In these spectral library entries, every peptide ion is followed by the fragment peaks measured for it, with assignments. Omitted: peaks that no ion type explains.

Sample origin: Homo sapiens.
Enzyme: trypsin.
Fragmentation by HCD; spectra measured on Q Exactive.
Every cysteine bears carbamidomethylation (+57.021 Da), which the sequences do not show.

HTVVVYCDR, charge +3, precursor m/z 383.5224
m/z 110.072 intensity 999 ann imm(H), m/z 133.044 intensity 97 ann imm(C(cam))
m/z 136.076 intensity 982 ann imm(Y), m/z 158.093 intensity 121 ann y1-17
m/z 175.119 intensity 618 ann y1, m/z 239.114 intensity 340 ann b2
m/z 290.146 intensity 109 ann y2, m/z 320.172 intensity 77 ann b3-18
m/z 338.183 intensity 288 ann b3, m/z 419.240 intensity 137 ann b4-18
m/z 437.252 intensity 487 ann b4, m/z 450.177 intensity 428 ann y3
m/z 613.242 intensity 428 ann y4
How sure: very high, 99%

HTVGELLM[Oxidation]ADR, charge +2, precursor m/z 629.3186
m/z 102.056 intensity 101 ann imm(E), m/z 110.072 intensity 999 ann imm(H)
m/z 175.119 intensity 496 ann y1, m/z 211.120 intensity 63 ann a2
m/z 239.114 intensity 459 ann b2, m/z 258.146 intensity 73 ann int TVG
m/z 290.146 intensity 51 ann y2, m/z 597.318 intensity 92 ann parent-64^2+
m/z 620.314 intensity 211 ann parent-18^2+, m/z 856.459 intensity 116 ann y8-64
m/z 920.459 intensity 116 ann y8, m/z 955.523 intensity 197 ann y9-64
m/z 1019.518 intensity 98 ann y9, m/z 1056.576 intensity 119 ann y10-64
m/z 1120.567 intensity 45 ann y10
How sure: very high, 99%